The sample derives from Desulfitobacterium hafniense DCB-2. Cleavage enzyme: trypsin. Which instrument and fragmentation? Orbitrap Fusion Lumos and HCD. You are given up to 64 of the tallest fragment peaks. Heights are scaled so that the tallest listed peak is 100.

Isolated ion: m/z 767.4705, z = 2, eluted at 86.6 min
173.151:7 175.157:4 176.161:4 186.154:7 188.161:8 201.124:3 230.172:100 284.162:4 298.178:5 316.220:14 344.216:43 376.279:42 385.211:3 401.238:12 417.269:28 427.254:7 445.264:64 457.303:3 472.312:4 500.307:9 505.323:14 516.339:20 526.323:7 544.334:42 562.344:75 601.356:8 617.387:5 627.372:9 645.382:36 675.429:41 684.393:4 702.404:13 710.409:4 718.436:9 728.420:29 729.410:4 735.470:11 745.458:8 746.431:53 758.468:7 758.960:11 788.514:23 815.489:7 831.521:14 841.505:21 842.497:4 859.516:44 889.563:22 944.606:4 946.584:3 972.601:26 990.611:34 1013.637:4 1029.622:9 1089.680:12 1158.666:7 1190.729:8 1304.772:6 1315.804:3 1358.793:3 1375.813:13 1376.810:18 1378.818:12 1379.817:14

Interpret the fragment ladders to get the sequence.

The 2+ precursor ion, m/z 767.4705, has neutral mass 1532.926 Da.

In the y series, reading runs from the C-terminus and begins at water plus a proton (19.018):
y1 376.279: +357.261 = K(+229.16)
y2 505.323: +129.044 = E
y3 562.344: +57.021 = G
y4 675.429: +113.085 = L/I
y5 788.514: +113.085 = L/I
y6 889.563: +101.049 = T
y7 990.611: +101.048 = T
y8 1089.680: +99.069 = V
y9 1190.729: +101.049 = T
Beyond the last y ion, up to the whole peptide (MH+): 343.20 = N with the terminal +229.16

For the b series, read from the N-terminus and start from a proton (1.007):
b1 344.216: +343.209 = N with the terminal +229.16
b2 445.264: +101.048 = T
b3 544.334: +99.070 = V
b4 645.382: +101.048 = T
b5 746.431: +101.049 = T
b6 859.516: +113.085 = L/I
b7 972.601: +113.085 = L/I
b8 1029.622: +57.021 = G
b9 1158.666: +129.044 = E
How far from the last b ion to MH+ minus water? 357.26 = K(+229.16)

Calculated mass 1532.918 Da; matched peptide (tmt)-NTVTTLIGEK(tmt). Telling L from I takes more than these masses.

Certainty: 99%
Annotation:
  201.124 internal TV
  230.172 intact tag
  316.220 a1
  344.216 b1
  376.279 y1
  417.269 a2
  427.254 b2-18
  445.264 b2
  505.323 y2
  516.339 a3
  526.323 b3-18
  544.334 b3
  562.344 y3
  617.387 a4
  627.372 b4-18
  645.382 b4
  675.429 y4
  718.436 a5
  728.420 b5-18
  729.410 b5-17
  746.431 b5
  758.468 prec-18(2+)
  758.960 prec-17(2+)
  788.514 y5
  831.521 a6
  841.505 b6-18
  859.516 b6
  889.563 y6
  944.606 a7
  972.601 b7
  990.611 y7
  1029.622 b8
  1089.680 y8
  1158.666 b9
  1190.729 y9